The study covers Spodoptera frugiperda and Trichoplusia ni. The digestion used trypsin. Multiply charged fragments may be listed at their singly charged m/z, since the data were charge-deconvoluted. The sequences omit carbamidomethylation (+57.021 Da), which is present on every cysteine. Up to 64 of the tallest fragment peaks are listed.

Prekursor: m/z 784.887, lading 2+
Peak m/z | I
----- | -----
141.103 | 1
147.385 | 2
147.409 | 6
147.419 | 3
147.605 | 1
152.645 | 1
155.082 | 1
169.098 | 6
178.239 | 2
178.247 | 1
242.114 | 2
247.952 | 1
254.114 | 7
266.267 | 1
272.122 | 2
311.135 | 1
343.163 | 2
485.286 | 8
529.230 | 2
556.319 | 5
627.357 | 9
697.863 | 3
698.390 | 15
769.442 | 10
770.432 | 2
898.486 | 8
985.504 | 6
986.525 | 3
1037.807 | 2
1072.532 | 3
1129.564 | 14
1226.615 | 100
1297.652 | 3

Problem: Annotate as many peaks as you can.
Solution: 141.103 = int. PA-CO | 155.082 = int. PG | 169.098 = int. PA | 242.114 = int. PGS | 254.114 = b3-H2O | 272.122 = b3 | 343.163 = b4 | 485.286 = y5 | 529.230 = int. PGSSEA | 556.319 = y6 | 627.357 = y7 | 697.863 = y16(2+) | 698.390 = y8 | 769.442 = y9 | 898.486 = y10 | 985.504 = y11 | 1072.532 = y12 | 1129.564 = y13 | 1226.615 = y14 | 1297.652 = y15

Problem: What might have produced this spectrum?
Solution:
1) SSPAPGSSEAAAAPAAAR, 99%

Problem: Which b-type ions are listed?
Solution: b3 and b4.

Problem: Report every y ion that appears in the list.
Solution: y5, y6, y7, y8, y9, y10, y11, y12, y13, y14, y15 and y16.